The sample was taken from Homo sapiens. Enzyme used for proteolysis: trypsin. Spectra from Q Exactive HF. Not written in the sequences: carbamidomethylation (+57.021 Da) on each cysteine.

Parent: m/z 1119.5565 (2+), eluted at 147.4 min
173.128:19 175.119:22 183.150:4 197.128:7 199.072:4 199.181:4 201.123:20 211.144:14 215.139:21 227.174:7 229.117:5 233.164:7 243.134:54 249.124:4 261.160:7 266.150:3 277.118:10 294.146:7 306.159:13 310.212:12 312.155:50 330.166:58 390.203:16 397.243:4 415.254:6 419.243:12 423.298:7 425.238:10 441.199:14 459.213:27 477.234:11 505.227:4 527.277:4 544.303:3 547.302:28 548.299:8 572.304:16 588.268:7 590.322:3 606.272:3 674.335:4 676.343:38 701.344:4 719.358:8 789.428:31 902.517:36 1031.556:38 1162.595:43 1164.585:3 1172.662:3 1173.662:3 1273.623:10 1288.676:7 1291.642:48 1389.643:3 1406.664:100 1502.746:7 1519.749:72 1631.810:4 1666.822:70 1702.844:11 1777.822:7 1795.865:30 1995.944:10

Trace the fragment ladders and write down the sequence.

The neutral mass calculated from the precursor m/z 1119.5565 and charge 2+ is 2237.098 Da.

y series, C-terminal end first, starting from the mass of water plus a proton (19.018):
y1 175.119: +156.101 = R
y2 306.159: +131.040 = M
y3 419.243: +113.084 = L/I
y4 547.302: +128.059 = Q
y5 676.343: +129.041 = E
y6 789.428: +113.085 = L/I
y7 902.517: +113.089 = L/I
y8 1031.556: +129.039 = E
y9 1162.595: +131.039 = M
y10 1291.642: +129.047 = E
y11 1406.664: +115.022 = D
y12 1519.749: +113.085 = L/I
y13 1666.822: +147.073 = F
y14 1795.865: +129.043 = E
Gap from the last y ion to MH+: 442.24 = a stretch of undetermined residues

b series, read from the N-terminus, beginning at a proton (1.007):
b2 243.134: +242.127 = perhaps E + L/I, or K + N (order unknown)
b3 330.166: +87.032 = S
b(n) 719.358: +389.192 = a stretch of undetermined residues

Between the cleavages of b 330.166 and y 1795.865, by the precursor mass: 113.08 = L/I

These singly charged ions give only part of the sequence: [gap 242.127]SLEFLDEMELLEQLMR. L stands for leucine or isoleucine, which have the same mass.

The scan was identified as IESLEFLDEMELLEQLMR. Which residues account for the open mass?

242.127: IE, 242.127 by calculation
Whole peptide: calculated 2237.096 Da, measured 2237.098.

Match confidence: high
Fragment annotation: 175.119 = y1, 306.159 = y2, 419.243 = y3, 547.302 = y4, 676.343 = y5, 789.428 = y6, 902.517 = y7, 1031.556 = y8, 1162.595 = y9, 1291.642 = y10, 1406.664 = y11, 1519.749 = y12, 1666.822 = y13, 1795.865 = y14, 243.134 = b2, 330.166 = b3, 719.358 = b6, 1273.623 = y10-18, 1389.643 = y11-17, 312.155 = b3-18, 425.238 = b4-18, 701.344 = b6-18, 215.139 = a2, 173.128 = SL-28 internal, 199.181 = LL-28 internal, 201.123 = SL internal, 227.174 = LL internal, 229.117 = LD internal, 233.164 = FL-28 internal, 249.124 = EF-28 internal, 261.160 = FL internal, 277.118 = EF internal, 390.203 = LEF internal, 477.234 = SLEF internal, 505.227 = EFLD internal